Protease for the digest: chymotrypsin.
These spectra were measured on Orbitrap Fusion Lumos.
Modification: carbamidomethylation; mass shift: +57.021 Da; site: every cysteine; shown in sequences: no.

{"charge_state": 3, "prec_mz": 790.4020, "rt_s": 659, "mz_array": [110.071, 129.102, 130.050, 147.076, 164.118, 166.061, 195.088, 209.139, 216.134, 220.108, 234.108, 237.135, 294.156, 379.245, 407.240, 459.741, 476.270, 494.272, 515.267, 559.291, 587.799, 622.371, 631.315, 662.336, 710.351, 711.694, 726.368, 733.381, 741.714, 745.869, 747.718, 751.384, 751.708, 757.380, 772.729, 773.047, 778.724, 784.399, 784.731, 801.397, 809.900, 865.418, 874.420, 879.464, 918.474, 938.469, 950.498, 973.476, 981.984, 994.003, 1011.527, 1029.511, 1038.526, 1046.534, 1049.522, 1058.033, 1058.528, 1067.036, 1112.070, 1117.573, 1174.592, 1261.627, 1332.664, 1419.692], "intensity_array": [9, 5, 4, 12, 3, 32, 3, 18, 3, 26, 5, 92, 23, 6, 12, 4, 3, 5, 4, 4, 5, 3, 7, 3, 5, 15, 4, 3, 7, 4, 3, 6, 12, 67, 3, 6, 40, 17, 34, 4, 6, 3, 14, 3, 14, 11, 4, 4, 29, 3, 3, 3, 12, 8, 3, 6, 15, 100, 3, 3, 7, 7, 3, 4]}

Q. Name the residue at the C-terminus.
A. Glutamine, written Q.

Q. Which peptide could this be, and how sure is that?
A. VHGLSKEQASASGAQKGRTQGGSQ, probability 99%

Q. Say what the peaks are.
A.
1067.04 y_22^2
237.14 b_2
757.38 y_23^3
784.73 p-17^3
981.98 y_20^2
294.16 b_3
209.14 a_2
784.40 p-18^3
711.69 y_22^3
1058.53 y_22-17^2
874.42 y_18^2
918.47 y_9
1038.53 y_21^2
407.24 b_4
147.08 y_1
938.47 y_19^2
110.07 Imm-H
1046.53 y_10
1261.63 y_13
1174.59 y_12
631.32 y_13^2
809.90 y_17^2
1058.03 y_22-18^2
379.25 a_4
587.80 y_12^2
234.11 y_2
494.27 b_5
710.35 y_15^2
745.87 y_16^2
459.74 y_9^2
1419.69 y_15
973.48 y_20-17^2
726.37 b_15^2
130.05 y_1-17
950.50 b_9
559.29 y_11^2
662.34 b_14^2
195.09 internal HG
622.37 b_6
1112.07 b_23^2
1332.66 y_14
1029.51 y_10-17
1117.57 y_11
216.13 internal SK
1011.53 b_20^2
865.42 y_18-18^2
879.46 b_8